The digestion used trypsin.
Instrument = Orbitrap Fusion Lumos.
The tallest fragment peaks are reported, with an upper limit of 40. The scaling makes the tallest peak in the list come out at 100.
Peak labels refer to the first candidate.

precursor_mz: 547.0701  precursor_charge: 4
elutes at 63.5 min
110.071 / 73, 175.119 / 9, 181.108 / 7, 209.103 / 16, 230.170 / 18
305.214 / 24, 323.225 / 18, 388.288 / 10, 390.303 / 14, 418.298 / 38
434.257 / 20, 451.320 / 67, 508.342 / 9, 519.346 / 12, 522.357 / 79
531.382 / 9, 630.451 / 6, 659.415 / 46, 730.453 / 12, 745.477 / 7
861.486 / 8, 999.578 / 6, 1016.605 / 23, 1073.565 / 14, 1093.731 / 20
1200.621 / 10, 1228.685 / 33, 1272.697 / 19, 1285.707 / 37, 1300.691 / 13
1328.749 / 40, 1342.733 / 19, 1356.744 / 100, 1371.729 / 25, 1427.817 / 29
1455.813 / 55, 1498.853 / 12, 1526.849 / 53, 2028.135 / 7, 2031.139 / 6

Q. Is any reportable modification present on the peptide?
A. Reportable modification: yes; a TMTpro tag on the N-terminus and a TMTpro tag on K15.

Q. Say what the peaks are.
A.
110.071,imm(H)
181.108,AH-CO internal
209.103,AH internal
305.214,tag ion
390.303,a1
418.298,b1
451.320,y1
522.357,y2
531.382,b2
630.451,b3
659.415,y3
730.453,y4
745.477,b4
999.578,b6-NH3
1016.605,b6
1228.685,b8
1285.707,b9
1328.749,a10
1356.744,b10
1427.817,a11
1455.813,b11
1498.853,a12
1526.849,b12

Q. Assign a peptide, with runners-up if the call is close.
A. (+304.21)-ILVDRDPDGAVAHAK(+304.21)
Probability: 99%

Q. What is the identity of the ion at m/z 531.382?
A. Peak m/z 531.382 -> b2: the first 2 residues (IL), charge 1+.

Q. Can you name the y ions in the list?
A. y1, y2, y3 and y4.